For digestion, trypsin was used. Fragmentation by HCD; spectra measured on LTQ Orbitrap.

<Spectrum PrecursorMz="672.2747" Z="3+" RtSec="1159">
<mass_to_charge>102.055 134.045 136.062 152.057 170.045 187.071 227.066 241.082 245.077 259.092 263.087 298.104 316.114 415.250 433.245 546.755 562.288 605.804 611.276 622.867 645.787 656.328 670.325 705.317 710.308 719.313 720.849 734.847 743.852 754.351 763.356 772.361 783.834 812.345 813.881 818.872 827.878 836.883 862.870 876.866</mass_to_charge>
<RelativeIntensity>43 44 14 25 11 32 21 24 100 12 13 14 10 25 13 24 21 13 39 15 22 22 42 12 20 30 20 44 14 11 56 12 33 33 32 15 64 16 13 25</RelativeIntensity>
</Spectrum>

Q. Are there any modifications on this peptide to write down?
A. Yes, the peptide carries a TMT 6/10/11-plex tag on the N-terminus and phosphorylation on S5.

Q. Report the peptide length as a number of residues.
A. 15 residues long.

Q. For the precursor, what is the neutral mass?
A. From (m/z − 1.00728) × 3 we get 2013.802 Da.

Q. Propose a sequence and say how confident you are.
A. (+229.16)-GQPRS(+79.97)QEESEEGEED (near certain, 99%)

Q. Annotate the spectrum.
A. 102.06 = imm(E), 134.05 = y1, 187.07 = int(EG), 241.08 = int(EE-H2O), 245.08 = y2-H2O, 259.09 = int(EE), 263.09 = y2, 298.10 = int(EEG-H2O), 316.11 = int(EEG), 415.25 = b2, 433.25 = b6-H3PO4++, 546.76 = b7++, 562.29 = b8-H3PO4++, 605.80 = b9-H3PO4++, 611.28 = b8++, 645.79 = b9-H2O++, 670.33 = b10-H3PO4++, 710.31 = b10-H2O++, 719.31 = b10++, 734.85 = b11-H3PO4++, 763.36 = b12-H3PO4++, 783.83 = b11++, 812.35 = b12++, 827.88 = b13-H3PO4++, 876.87 = b13++

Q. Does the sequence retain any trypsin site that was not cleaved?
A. n = 1; after R4.

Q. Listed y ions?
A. y1 and y2.

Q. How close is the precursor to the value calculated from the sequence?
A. Using the theoretical m/z of 672.2741, one obtains an error of +1.0 ppm.